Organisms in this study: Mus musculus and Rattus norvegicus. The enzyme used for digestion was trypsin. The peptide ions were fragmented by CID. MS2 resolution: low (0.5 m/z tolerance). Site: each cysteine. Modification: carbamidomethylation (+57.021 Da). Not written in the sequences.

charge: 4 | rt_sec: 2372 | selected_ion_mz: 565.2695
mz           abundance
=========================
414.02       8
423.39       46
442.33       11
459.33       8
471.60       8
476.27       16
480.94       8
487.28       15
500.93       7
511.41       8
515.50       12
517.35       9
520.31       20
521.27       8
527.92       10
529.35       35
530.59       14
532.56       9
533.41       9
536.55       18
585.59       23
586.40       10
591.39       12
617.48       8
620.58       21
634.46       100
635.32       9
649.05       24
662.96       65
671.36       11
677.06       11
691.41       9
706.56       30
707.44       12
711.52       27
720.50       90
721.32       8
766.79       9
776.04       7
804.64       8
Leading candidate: TKEQFGQDGPIS[Formyl]VHCSAGVGR
Probability correct: 70%
Alternatives: TKEQFGQDGPISVHCS[Formyl]AGVGR (10%)
Marked peaks (best match):
m/z 634.46: b5 or y12^2+
m/z 720.50: y14^2+
m/z 662.96: y13^2+
m/z 423.39: y12^3+
m/z 529.35: y10^2+
m/z 706.56: y7
m/z 487.28: b4
m/z 707.44: y7 M+1
m/z 442.33: y5-17 or y13^3+
m/z 691.41: b6
m/z 459.33: y5
m/z 617.48: b5-17